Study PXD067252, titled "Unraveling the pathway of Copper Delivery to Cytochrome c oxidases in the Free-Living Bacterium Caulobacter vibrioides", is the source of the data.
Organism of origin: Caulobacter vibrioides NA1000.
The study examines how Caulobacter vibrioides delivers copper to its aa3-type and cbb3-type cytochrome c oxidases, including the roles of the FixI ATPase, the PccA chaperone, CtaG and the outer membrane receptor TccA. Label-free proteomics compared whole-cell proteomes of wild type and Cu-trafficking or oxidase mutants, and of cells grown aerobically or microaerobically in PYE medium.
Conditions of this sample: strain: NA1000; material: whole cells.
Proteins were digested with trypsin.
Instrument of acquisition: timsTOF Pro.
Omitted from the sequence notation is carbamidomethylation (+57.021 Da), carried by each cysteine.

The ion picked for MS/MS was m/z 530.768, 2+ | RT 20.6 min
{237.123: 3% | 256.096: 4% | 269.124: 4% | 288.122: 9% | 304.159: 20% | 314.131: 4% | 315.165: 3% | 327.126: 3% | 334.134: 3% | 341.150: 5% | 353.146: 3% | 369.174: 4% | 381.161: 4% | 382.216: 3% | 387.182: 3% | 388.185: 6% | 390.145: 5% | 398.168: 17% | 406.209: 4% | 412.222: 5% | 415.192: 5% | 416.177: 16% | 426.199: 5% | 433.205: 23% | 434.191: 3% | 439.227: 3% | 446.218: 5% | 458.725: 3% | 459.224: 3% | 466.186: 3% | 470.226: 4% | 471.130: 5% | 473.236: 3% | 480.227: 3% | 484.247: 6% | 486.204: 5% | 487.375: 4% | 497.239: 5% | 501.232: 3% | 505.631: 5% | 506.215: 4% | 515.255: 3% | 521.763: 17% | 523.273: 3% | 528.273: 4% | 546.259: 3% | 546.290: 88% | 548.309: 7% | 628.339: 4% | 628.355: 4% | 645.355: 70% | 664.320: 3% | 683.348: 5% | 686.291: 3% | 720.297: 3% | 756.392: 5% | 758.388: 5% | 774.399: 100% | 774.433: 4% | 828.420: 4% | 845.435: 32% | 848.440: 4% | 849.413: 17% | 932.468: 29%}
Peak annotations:
* 269.124 = b4-H2O
* 304.159 = y2
* 388.185 = a5
* 398.168 = b5-H2O
* 415.192 = y3-H2O
* 416.177 = b5
* 433.205 = y3
* 497.239 = b6-H2O
* 515.255 = b6
* 521.763 = p-H2O 2+
* 528.273 = y4-H2O
* 546.290 = y4
* 628.339 = b7
* 645.355 = y5
* 756.392 = y6-H2O
* 774.399 = y6
* 828.420 = y7-NH3
* 845.435 = y7
* 932.468 = y8
Possible peptides:
1) GASAEVIEER (confidence 0.99)
Elemental formula: C43H73N13O18
Monoisotopic mass: 1059.5197 Da
Bond coverage: 7 of 9
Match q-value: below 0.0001
Protein match: Cation/multidrug efflux pump, AcrB family (acrB3, A0A0H3C7I8)
Taxon: Caulobacter vibrioides
Order not fixed by the main ion series: G1-A2, E9-R10